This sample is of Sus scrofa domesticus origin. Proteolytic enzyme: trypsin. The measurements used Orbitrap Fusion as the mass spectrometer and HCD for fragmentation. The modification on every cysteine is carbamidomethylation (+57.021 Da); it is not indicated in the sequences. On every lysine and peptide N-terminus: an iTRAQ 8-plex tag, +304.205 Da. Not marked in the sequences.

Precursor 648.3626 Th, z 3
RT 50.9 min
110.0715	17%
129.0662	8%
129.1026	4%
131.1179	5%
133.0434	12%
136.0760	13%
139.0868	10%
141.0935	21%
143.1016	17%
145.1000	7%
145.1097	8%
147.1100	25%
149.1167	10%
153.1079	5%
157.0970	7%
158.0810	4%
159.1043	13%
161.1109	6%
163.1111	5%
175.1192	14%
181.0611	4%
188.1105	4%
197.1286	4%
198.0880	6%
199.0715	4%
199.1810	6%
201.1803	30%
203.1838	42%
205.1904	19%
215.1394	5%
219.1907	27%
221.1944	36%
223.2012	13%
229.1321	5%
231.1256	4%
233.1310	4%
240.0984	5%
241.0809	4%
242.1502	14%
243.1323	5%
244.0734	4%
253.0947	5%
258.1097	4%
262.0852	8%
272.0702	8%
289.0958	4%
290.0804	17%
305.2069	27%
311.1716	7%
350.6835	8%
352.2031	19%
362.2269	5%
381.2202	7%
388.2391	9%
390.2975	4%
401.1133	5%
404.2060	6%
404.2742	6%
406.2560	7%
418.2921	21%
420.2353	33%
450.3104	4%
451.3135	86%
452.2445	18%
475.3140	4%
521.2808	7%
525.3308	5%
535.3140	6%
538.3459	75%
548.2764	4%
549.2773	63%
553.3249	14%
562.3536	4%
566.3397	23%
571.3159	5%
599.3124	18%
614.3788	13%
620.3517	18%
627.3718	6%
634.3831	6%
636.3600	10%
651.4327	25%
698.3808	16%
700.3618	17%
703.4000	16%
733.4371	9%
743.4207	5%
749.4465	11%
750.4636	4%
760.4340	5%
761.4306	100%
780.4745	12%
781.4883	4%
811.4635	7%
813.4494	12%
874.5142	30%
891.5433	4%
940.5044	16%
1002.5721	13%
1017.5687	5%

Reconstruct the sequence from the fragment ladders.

Charge 3+ and m/z 648.3626 put the neutral mass of the precursor at 1942.066 Da.

Stepping through the y ions from the C-terminus, beginning from water plus a proton (19.018):
y1 451.3135: +432.2957 = K(+304.21)
y2 566.3397: +115.0262 = D
y3 703.4000: +137.0603 = H
y(n) 1017.5687: +314.1687 = an open gap
Delta mass, final y ion to intact peptide (MH+): 925.50 = an open gap

b ladder as read from the N-terminus, with a proton (1.007) as the base:
b1 406.2560: +405.2487 = T with the terminal +304.21
b2 553.3249: +147.0689 = F
b3 700.3618: +147.0369 = M(+15.99)
b4 813.4494: +113.0876 = L/I

Given the precursor mass, the b ion at 813.4494 and the y ion at 1017.5687 break bonds that are 113.06 apart: L/I

These steps get as far as TFM(ox)LL[314.1687]HDK, leaving the gaps open. Leu and Ile weigh the same, so both are written L.

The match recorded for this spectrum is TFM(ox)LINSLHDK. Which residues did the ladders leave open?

Gap 314.1687 -> NSL (314.159)
Calculated mass 1942.081 Da; observed 1942.066 Da.

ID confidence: 0.95
Ions assigned:
110.0715,immonium H
352.2031,y3^2+
406.2560,b1
451.3135,y1
525.3308,a2
535.3140,b2-H2O
553.3249,b2
566.3397,y2
636.3600,b3-CH4SO
700.3618,b3
703.4000,y3
749.4465,b4-CH4SO
813.4494,b4
1017.5687,y6
Probable second peptide in the scan: DEVILQCEISK, charge 3, m/z 648.03; its peaks: y2 538.3459, b2 549.2773, y3 651.4327, b4 761.4306, y4 780.4745, b5 874.5142, y5 940.5044, b6 1002.5721